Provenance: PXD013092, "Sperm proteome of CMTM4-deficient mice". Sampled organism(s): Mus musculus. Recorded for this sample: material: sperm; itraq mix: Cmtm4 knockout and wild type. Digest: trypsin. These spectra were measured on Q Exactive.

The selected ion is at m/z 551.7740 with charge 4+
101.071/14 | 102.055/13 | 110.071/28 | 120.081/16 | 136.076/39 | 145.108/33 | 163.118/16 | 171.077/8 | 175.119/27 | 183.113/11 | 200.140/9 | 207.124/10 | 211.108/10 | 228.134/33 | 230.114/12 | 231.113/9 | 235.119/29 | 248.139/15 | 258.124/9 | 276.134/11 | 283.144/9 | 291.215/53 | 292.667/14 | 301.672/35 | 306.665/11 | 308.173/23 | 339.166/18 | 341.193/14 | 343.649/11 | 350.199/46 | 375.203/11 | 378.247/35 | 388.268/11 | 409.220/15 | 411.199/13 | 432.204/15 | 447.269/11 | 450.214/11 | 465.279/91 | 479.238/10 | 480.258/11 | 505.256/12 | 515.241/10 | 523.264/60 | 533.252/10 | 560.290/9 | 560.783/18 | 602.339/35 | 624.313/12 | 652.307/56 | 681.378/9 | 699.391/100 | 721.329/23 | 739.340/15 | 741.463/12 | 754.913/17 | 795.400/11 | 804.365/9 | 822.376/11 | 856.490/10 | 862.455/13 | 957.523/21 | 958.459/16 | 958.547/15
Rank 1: [+144.1021]-YTNESTQVQFYPHSSK[+144.1021], probability 0.99
Mods: an iTRAQ 4-plex tag on the N-terminus and an iTRAQ 4-plex tag on K16
Elemental formula: C93[13C]6H146N24[15N]2O31
Calculated mass: 2203.0789 Da
Precursor error: -5.5 ppm
Explained intensity: 73%
Bond coverage: 11 of 15
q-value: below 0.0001
Protein match: Tektin-4 (Tekt4, Q149S1)
Residues: 231-246
Protein's organism: Mus musculus
Assignments:
699.391 y5
465.279 y3
523.264 b3
652.307 b4
291.215 y1
350.199 y5^2
136.076 Y immonium
301.672 y4^2
602.339 y4
378.247 y2
145.108 tag ion
228.134 QV internal
235.119 PH internal
110.071 H immonium
721.329 b5-H2O
308.173 b1
560.783 y8-NH3^2
120.081 F immonium
739.340 b5
248.139 QF-CO internal
409.220 b2
341.193 y5-H2O^2
101.071 Q immonium
292.667 y4-H2O^2
102.055 E immonium
862.455 y6
624.313 a4
230.114 TQ internal
276.134 QF internal
822.376 b6-H2O
375.203 VQF internal
447.269 y3-H2O
207.124 PH-CO internal
200.140 QV-CO internal
560.290 y8-H2O^2
681.378 y5-H2O